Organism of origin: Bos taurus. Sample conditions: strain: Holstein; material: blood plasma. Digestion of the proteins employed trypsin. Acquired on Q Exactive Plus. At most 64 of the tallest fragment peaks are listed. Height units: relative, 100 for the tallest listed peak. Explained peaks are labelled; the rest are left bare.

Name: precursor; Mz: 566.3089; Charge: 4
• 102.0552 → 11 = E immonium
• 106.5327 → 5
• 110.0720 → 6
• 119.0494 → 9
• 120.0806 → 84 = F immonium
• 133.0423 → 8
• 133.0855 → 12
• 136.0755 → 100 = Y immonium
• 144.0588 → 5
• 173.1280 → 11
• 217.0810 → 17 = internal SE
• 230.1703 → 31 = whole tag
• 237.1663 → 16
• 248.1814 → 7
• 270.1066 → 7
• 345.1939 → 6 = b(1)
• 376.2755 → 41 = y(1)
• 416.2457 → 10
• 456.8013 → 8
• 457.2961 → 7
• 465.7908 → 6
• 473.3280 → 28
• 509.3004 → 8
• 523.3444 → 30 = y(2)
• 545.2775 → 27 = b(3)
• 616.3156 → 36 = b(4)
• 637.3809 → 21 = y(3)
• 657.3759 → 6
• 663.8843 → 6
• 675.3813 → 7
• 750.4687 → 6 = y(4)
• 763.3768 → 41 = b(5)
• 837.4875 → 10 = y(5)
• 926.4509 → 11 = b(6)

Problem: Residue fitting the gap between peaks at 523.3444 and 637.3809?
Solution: The peaks are 114.0365 apart, matching asparagine (N) with residue mass 114.0429.

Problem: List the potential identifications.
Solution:
#1 (+229.16)-DAEAFYASEVLSINFK(+229.16), probability 99%

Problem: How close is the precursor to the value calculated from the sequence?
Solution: The calculated value is m/z 566.3069, and the resulting error is +3.5 ppm.